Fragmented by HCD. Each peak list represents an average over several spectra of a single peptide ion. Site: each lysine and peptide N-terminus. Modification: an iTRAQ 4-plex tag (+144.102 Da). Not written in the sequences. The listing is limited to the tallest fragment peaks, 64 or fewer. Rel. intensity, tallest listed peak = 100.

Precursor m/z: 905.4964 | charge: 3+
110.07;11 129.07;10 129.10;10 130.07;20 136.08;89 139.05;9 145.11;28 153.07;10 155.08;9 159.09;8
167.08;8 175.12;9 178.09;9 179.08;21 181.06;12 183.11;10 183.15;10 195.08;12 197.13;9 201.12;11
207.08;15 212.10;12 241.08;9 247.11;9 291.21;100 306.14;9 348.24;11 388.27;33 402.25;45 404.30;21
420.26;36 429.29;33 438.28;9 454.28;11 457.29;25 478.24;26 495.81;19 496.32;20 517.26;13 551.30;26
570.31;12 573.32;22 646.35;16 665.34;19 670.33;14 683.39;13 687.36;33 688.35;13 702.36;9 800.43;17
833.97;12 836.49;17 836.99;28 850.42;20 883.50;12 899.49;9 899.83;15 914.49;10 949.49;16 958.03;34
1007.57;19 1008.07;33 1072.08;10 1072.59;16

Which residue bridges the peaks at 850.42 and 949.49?
The gap comes to 99.07. The residue that fits is valine (V), residue mass 99.07.

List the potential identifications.
1) VNVDEVGGEALGRLLVVYPWTQR: almost certain

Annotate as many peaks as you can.
immonium Y at 136.08 | cleaved tag at 145.11 | immonium W at 159.09 | y1 at 175.12 | a3 at 429.29 | b3 at 457.29 | y5-NH3 at 670.33 | y5 at 687.36 | y5 isotope at 688.35 | b6 at 800.43 | b15++ at 833.97 | y14++ at 836.49 | y14++ isotope at 836.99 | y6 at 850.42 | b16++ at 883.50 | prec-H2O+++ at 899.49 | prec-NH3+++ at 899.83 | y7 at 949.49 | y17++ at 958.03 | y18++ at 1007.57 | y18++ isotope at 1008.07 | y19++ at 1072.08 | y19++ isotope at 1072.59

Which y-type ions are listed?
y1, y5, y6, y7, y14, y17, y18 and y19.

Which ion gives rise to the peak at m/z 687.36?
For m/z 687.36, the assignment is y5: the last 5 residues (PWTQR), charge 1+.